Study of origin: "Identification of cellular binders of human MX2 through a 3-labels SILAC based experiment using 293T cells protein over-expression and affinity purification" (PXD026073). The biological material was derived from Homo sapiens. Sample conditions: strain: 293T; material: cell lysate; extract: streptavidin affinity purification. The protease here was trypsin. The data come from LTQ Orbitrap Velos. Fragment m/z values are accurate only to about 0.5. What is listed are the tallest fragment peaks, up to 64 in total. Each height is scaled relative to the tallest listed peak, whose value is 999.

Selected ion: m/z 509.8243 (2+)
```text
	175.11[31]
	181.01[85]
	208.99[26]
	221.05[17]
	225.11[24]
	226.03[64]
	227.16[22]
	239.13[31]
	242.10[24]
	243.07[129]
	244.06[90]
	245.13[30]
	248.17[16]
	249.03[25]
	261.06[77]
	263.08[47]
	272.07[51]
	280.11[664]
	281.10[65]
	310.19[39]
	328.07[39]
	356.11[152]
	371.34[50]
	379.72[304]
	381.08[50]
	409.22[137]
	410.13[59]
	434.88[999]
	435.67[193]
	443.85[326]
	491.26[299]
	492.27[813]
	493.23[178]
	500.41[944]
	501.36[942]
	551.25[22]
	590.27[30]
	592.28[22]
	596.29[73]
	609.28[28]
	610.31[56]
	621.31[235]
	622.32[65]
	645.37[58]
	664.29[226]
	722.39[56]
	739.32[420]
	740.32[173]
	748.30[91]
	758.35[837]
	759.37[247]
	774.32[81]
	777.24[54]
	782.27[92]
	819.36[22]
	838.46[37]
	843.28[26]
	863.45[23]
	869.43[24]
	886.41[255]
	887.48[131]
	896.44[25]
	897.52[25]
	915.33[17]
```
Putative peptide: K[Label:2H(4)]QHLVEVR[Label:13C(6)], secure, 99%
Modified residues: a SILAC label on K1 and a heavy SILAC label on R8
Monoisotopic mass: 1017.6328 Da
Precursor error: +1.2 ppm
Matched intensity: 52%
Bonds covered: 6 of 7
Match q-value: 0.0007
Protein match: Cytoplasmic dynein 1 heavy chain 1 (DYNC1H1, Q14204)
Location: 3301-3308
Protein's organism: Homo sapiens
Order not fixed by the main ion series: L4-V5
Matched peaks: 181.01: y1 | 280.11: y2 | 409.22: y3 | 621.31: y5 | 758.35: y6 | 379.72: y6^2 | 886.41: y7 | 443.85: y7^2 | 261.06: b2 | 610.31: b5 | 739.32: b6 | 838.46: b7 | 263.08: y2-NH3 | 491.26: y4-NH3 | 869.43: y7-NH3 | 243.07: b2-H2O | 381.08: b3-NH3 | 592.28: b5-H2O | 722.39: b6-NH3 | 500.41: precursor-H2O^2 | 622.32: y5 iso1 | 759.37: y6 iso1 | 887.48: y7 iso1